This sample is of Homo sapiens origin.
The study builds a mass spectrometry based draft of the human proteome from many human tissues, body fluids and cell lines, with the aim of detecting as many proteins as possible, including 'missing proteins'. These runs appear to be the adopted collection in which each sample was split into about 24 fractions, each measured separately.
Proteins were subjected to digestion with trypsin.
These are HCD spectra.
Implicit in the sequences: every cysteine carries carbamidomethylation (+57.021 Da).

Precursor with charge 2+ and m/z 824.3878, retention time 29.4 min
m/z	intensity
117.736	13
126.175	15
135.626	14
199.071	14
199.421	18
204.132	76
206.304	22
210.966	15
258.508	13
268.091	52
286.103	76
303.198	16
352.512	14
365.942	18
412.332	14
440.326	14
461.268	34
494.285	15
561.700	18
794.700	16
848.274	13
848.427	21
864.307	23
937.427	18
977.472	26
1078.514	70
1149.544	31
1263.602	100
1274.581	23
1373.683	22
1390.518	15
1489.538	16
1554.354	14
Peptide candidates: {"(+42.01)-ENVNATENCISAVGK": "99%"}
Mods: acetylation on the N-terminus
Calculated monoisotopic mass: 1646.7570 Da
Backbone bonds with an ion: 9 of 14
Protein match: Importin-5 (IPO5, O00410)
Species: Homo sapiens
Order not fixed by the main ion series: E1-N2, N8-I10, S11-A12, G14-K15
Peak assignments: {"1263.602": "y12", "286.103": "b2", "204.132": "y2", "1078.514": "y10", "268.091": "b2-H2O", "461.268": "y5", "1149.544": "y11", "977.472": "y9", "848.427": "y8", "303.198": "y3"}